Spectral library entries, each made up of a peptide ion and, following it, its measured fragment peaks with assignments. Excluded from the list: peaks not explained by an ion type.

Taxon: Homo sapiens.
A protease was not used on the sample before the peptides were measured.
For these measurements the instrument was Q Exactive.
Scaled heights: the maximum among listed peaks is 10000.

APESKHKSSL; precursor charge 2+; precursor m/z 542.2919
141.102 / 658 "a2"
169.097 / 570 "b2"
175.071 / 163 "int(SS)"
219.134 / 260 "y2"
227.102 / 284 "int(PE)"
266.161 / 228 "int(KH)"
298.140 / 288 "b3"
434.261 / 416 "y4"
513.263 / 276 "b5"
533.290 / 1122 "precursor-H2O^2"
533.779 / 474 "precursor-NH3^2"
571.320 / 845 "y5"
632.315 / 426 "b6-H2O"
699.414 / 287 "y6"
707.383 / 375 "int(PESKHK)"
768.437 / 181 "y7-H2O"
778.418 / 762 "b7"
786.447 / 1284 "y7"
865.456 / 563 "b8"
897.478 / 922 "y8-H2O"
915.490 / 1926 "y8"
934.472 / 211 "b9-H2O"
952.486 / 768 "b9"
994.533 / 1044 "y9-H2O"
1012.539 / 6743 "y9"
1083.580 / 10000 "precursor"
Probability: 99%

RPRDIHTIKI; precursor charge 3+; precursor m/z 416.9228
132.102 / 742 "y1"
260.196 / 549 "y2"
263.148 / 236 "b4^2"
388.220 / 352 "b6^2"
525.289 / 266 "b4"
858.467 / 1641 "b7-H2O"
876.477 / 1281 "b7"
961.568 / 2305 "a8"
971.553 / 803 "b8-H2O"
989.564 / 2644 "b8"
1099.644 / 706 "b9-H2O"
1117.647 / 10000 "b9"
Probability: 99%

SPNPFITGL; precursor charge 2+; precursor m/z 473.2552
120.079 / 1597 "imm. F"
132.102 / 9482 "y1"
185.092 / 1302 "b2"
189.123 / 10000 "y2"
290.171 / 2739 "y3"
358.213 / 1528 "int(PFI)"
359.174 / 1203 "int(NPF)"
379.161 / 1453 "b4-NH3"
515.262 / 2505 "a5"
543.256 / 7280 "b5"
628.344 / 2108 "a6"
656.342 / 2693 "b6"
Probability: 99%

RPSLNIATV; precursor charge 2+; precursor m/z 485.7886
155.081 / 192 "int(AT-H2O)"
173.092 / 707 "int(AT)"
201.123 / 782 "y2-H2O"
219.134 / 4468 "y2"
272.160 / 1416 "y3-H2O"
454.278 / 786 "b4"
568.320 / 8018 "b5"
653.407 / 3623 "a6"
681.403 / 8486 "b6"
724.445 / 2957 "a7"
734.431 / 229 "b7-H2O"
735.417 / 285 "b7-NH3"
752.441 / 10000 "b7"
825.492 / 950 "a8"
835.478 / 1759 "b8-H2O"
853.489 / 3303 "b8"
Probability: 99%